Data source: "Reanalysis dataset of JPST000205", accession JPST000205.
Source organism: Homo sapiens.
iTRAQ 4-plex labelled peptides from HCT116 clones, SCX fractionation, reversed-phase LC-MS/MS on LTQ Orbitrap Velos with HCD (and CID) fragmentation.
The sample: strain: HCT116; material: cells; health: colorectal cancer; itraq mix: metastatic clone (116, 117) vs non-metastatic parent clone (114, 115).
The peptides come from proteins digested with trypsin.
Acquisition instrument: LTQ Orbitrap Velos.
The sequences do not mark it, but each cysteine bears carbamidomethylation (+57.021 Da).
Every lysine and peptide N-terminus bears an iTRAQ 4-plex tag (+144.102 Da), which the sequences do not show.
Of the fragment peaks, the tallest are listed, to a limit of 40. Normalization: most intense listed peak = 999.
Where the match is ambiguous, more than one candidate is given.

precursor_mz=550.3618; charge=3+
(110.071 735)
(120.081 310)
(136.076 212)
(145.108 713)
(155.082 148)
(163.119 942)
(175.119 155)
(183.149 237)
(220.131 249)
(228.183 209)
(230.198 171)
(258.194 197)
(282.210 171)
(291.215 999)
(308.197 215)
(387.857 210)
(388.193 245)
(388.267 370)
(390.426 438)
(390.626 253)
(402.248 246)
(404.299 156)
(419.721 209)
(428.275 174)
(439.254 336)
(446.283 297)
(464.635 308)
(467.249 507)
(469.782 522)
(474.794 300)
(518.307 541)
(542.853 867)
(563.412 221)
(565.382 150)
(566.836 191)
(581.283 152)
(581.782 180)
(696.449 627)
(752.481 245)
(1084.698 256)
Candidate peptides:
1. LPPLPVVEKPK (90%)
Modified residues: only the fixed ones
Calculated mass: 1648.0653 Da
Mass error: -1.0 ppm
Cleavages seen: 4 of 10
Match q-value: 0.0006
Protein match: Double-stranded RNA-binding protein Staufen homolog 2 (STAU2, Q9NUL3)
Position in protein: 275-285
Protein's organism: Homo sapiens
Residues whose order the peaks leave open: P2-L4, P5-K9
Fragment assignments:
291.215 → y(1)
542.853 → y(7)++
145.108 → tag ion
696.449 → y(10)++
388.267 → y(2)
464.635 → y(10)+++
1084.698 → y(7)
308.197 → int. PPL
258.194 → b(1)
230.198 → a(1)
565.382 → b(4)